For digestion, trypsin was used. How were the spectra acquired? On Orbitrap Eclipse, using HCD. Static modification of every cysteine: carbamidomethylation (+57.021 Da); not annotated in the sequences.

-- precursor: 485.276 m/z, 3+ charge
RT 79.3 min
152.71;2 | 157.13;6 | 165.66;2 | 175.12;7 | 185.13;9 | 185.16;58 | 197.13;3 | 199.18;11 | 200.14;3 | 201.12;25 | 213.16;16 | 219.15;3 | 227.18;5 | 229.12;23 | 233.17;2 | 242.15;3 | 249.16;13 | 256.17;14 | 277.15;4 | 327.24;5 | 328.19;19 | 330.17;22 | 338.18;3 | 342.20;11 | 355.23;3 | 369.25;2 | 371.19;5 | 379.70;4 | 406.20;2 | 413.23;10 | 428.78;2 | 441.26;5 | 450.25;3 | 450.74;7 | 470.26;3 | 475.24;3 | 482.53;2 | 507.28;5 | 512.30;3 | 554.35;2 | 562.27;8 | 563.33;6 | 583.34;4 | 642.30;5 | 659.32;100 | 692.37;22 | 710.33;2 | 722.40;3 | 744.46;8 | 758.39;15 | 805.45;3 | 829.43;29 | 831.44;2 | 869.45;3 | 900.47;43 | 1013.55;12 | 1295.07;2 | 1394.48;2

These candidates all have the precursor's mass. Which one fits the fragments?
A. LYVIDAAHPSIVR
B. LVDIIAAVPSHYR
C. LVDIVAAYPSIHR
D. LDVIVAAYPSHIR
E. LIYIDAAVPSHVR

LVDIIAAVPSHYR, option B.

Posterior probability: 0.99
Annotation:
ion	m/z
y5+	659.32
a2+	185.16
y8+	900.47
y7+	829.43
internal DI-CO	201.12
internal DI	229.12
y5++	330.17
b3+	328.19
b2+	213.16
y6+	758.39
internal IAA	256.17
y9+	1013.55
internal II-CO	199.18
internal DII	342.20
y4+	562.27
y1+	175.12
y8++	450.74
internal II	227.18
y9++	507.28
y5-NH3+	642.30
y6++	379.70
internal AAV	242.15
internal VP	197.13
y3+	475.24
y2+	338.18
internal IAAV	355.23
internal IIAA	369.25